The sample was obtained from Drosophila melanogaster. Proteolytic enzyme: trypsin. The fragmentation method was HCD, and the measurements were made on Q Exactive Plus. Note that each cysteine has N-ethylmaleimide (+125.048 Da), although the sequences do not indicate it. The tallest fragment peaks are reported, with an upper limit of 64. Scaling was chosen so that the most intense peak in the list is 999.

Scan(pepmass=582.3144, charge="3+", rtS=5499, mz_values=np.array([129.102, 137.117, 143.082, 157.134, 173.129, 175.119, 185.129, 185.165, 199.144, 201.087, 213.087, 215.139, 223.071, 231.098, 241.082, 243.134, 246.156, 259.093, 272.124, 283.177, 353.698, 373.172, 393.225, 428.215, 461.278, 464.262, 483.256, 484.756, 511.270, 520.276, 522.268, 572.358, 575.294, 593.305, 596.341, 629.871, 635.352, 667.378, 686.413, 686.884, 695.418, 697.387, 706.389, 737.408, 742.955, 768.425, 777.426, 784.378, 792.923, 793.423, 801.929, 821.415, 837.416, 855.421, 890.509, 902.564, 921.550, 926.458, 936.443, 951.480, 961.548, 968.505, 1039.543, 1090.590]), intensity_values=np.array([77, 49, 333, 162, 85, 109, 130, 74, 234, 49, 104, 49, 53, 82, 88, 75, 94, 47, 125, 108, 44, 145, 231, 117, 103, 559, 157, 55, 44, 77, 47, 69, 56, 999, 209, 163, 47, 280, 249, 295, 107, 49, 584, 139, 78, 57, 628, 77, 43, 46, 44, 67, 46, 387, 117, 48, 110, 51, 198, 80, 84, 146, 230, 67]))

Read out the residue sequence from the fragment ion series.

With m/z 582.3144 and charge 3+, the precursor has a neutral mass of 1743.921 Da.

y ions, from the C-terminus, starting at water plus a proton (19.018):
y1 175.119: +156.101 = R
y2 246.156: +71.037 = A
y3 393.225: +147.069 = F
y4 464.262: +71.037 = A
y5 593.305: +129.043 = E
y6 706.389: +113.084 = L/I
y7 777.426: +71.037 = A
y8 890.509: +113.083 = L/I
y9 961.548: +71.039 = A
y10 1090.590: +129.042 = E
Last y ion to MH+: 654.34 = an unresolved gap

The b ions, taken from the N-terminus, build up from a proton (1.007):
b2 143.082: +142.075 = tentatively A + A
b3 272.124: +129.042 = E
b4 373.172: +101.048 = T
b? 784.378: +411.206 = an unresolved gap
b? 855.421: +71.043 = A
b? 968.505: +113.084 = L/I
b? 1039.543: +71.038 = A

b 373.172 plus y 1090.590 differs from the neutral mass plus two protons by 282.17 = an unresolved gap

The steps fix [142.075 Da]ET[282.17 Da]EALALEAFAR, where a mass stands for residues that they leave open. L stands for leucine or isoleucine, which have the same mass.

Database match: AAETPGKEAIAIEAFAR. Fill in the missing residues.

The gap of 142.075 is AA, calculated 142.074.
The gap of 282.17 is PGK, calculated 282.169.
Its calculated mass is 1743.916 Da, and the precursor gives 1743.921.

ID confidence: 99%
Peaks accounted for:
y1: 175.119
y2: 246.156
y3: 393.225
y4: 464.262
y5: 593.305
y6: 706.389
y6++: 353.698
y7: 777.426
y8: 890.509
y9: 961.548
y10: 1090.590
y13++: 686.884
y14++: 737.408
y15++: 801.929
b2: 143.082
b3: 272.124
b4: 373.172
b8: 784.378
b9: 855.421
b9++: 428.215
b10: 968.505
b10++: 484.756
b11: 1039.543
b11++: 520.276
y5-H2O: 575.294
y15-H2O++: 792.923
b9-H2O: 837.416
b10-NH3: 951.480
b11-H2O++: 511.270
internal AI-CO: 157.134
internal AI: 185.129
internal AE: 201.087
internal ET-H2O: 213.087
internal IE-CO: 215.139
internal ET: 231.098
internal IE: 243.134
internal PGK: 283.177
internal PGKEA: 483.256
internal PGKEAI: 596.341
y15-H2O++ iso1: 793.423